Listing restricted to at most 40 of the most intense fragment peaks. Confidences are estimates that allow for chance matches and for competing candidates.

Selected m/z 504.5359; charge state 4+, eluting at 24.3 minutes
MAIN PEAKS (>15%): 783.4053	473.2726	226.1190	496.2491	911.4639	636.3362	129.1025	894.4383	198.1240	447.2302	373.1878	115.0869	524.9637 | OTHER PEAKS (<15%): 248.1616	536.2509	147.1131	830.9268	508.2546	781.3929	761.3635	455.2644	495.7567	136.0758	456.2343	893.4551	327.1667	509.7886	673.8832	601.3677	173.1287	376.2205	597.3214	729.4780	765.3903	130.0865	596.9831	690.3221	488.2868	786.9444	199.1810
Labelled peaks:
mz,ion
129.1025,y1-H2O
130.0865,y1-NH3
147.1131,y1
199.1810,a2
488.2868,y5
508.2546,b9++
596.9831,y17+++
597.3214,y17+++ isotope
601.3677,y6
781.3929,y15++
830.9268,y16++
Peptide: ILKVSEDDDTAVKIINGGK
Assignment confidence: 45%
Lower-ranked matches: ILKVSEDDDTAVKLINGGK (45%)
Observed mass: 2014.114 Da

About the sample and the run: Species listed for the study: Nitratidesulfovibrio vulgaris str. Hildenborough and Methanococcus maripaludis S2. Sample conditions: treatment: monoculture; material: whole cells; medium: CCMA medium, anaerobic, 37 °C; time: stationary phase. Digestion protease: trypsin. Note that the data were acquired on Orbitrap Exploris 480 with HCD fragmentation.